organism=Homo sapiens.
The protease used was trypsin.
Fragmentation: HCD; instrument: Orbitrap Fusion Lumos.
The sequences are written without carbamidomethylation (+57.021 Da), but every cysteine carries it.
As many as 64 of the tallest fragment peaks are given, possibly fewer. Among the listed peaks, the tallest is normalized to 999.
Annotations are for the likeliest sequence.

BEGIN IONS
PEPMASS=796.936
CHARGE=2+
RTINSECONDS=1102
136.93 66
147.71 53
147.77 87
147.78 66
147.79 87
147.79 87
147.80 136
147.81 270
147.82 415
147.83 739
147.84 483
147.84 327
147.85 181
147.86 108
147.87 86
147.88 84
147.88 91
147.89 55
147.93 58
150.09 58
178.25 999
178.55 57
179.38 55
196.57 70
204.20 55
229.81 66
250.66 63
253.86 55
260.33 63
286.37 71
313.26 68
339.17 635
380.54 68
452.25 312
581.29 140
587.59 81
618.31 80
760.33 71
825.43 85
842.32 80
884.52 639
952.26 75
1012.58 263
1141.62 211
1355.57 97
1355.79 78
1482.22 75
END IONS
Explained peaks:
* 452.25 = y4
* 581.29 = y5
* 884.52 = b8
* 1012.58 = b9
* 1141.62 = b10
Sequence: RCVKVLAGQEYAAK
Certainty: 60%
Observed mass: 1591.857 Da